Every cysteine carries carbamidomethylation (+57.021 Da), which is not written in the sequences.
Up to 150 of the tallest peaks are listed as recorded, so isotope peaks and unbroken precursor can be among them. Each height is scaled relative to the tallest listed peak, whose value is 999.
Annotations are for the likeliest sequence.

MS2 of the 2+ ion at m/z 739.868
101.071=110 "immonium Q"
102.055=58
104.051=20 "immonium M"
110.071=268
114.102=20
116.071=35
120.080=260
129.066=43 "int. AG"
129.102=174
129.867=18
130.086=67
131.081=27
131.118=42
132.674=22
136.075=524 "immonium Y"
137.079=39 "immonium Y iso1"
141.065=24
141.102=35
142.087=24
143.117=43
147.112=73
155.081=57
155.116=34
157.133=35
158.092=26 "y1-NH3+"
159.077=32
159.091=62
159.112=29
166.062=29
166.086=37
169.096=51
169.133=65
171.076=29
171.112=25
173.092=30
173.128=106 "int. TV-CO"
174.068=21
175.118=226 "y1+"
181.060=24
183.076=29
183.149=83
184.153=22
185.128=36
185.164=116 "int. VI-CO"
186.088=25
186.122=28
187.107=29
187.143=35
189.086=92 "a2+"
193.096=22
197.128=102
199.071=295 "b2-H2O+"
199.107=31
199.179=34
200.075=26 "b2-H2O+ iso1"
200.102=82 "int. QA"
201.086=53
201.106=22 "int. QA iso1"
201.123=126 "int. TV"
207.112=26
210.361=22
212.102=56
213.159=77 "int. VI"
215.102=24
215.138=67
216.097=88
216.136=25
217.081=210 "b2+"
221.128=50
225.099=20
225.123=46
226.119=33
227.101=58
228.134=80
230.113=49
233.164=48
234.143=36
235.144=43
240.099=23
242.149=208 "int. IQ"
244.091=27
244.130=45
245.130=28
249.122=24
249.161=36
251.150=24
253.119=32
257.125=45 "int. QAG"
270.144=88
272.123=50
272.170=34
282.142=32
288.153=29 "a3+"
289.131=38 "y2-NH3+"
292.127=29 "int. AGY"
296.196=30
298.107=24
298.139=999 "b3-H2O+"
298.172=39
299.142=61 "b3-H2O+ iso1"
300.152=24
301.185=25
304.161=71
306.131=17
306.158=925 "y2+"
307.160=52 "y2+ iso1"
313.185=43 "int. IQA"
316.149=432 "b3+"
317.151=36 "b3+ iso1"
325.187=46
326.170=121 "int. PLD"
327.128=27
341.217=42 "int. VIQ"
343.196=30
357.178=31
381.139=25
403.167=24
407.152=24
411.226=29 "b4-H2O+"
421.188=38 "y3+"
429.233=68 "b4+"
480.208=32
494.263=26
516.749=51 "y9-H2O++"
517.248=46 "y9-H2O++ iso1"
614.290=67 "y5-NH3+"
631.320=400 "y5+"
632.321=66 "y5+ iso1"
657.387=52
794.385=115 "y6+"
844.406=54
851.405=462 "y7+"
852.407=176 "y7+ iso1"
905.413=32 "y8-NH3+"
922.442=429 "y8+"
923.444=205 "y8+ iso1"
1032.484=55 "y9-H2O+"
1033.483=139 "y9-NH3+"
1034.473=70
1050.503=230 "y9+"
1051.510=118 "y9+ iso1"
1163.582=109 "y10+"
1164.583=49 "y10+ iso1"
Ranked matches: {"DTVIQAGYPLDMR": 0.99}
Modifications: none
Calculated monoisotopic mass: 1477.7235 Da
Intensity explained: 66%
Residues whose order the peaks leave open: D1-T2, P9-L10

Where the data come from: Proteolysis was carried out with trypsin. For these measurements the instrument was Q Exactive and fragmentation was done by HCD.